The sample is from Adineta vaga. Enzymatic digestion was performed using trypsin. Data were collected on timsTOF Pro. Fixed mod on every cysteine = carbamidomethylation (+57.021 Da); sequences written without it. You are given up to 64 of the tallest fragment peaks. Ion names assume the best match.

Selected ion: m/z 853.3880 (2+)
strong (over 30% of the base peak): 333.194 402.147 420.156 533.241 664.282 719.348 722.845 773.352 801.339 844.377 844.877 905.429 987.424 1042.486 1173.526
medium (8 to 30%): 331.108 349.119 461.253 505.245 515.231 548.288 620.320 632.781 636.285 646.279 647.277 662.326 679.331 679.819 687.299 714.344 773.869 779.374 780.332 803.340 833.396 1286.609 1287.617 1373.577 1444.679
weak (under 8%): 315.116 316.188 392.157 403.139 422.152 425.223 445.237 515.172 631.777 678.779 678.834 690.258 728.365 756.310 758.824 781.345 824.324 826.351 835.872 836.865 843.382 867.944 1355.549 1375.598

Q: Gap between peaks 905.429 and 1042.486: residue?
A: A gap of 137.057 fits histidine (H), residue mass 137.059.

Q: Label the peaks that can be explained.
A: y2 +WK at 333.194; y3 +Q at 461.253; y4 +S at 548.288; y5 +N at 662.326; y6 +G at 719.348; y7 +W at 905.429; y8 +H at 1042.486; y9 +M at 1173.526; y10 +I at 1286.609; y11++ +A at 679.331; y12 +S at 1444.679; y12++ at 722.845; b3 +CTS at 349.119; b4 +A at 420.156; b5 +I at 533.241; b6 +M at 664.282; b7 +H at 801.339; b8 +W at 987.424; b12 at 1373.577; b12++ at 687.299; b13++ +W at 780.332; b3-H2O at 331.108; b4-H2O at 402.147; b5-H2O at 515.231; b6-H2O at 646.279; b12-H2O at 1355.549; b12-NH3++ at 678.779; a5 at 505.245; a6 at 636.285; precursor-H2O++ at 844.377; precursor-NH3++ at 844.877; y10 13C at 1287.617

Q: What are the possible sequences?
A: CTSAIMHWGNSQWK 99%

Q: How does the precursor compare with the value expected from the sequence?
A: Using the theoretical m/z of 853.3823, one obtains an error of +6.7 ppm.

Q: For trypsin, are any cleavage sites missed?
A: No, none.

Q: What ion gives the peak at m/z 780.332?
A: m/z 780.332, ion b13++, the first 13 residues (CTSAIMHWGNSQW), charge 2+.

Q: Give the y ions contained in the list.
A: y2, y3, y4, y5, y6, y7, y8, y9, y10, y11 and y12.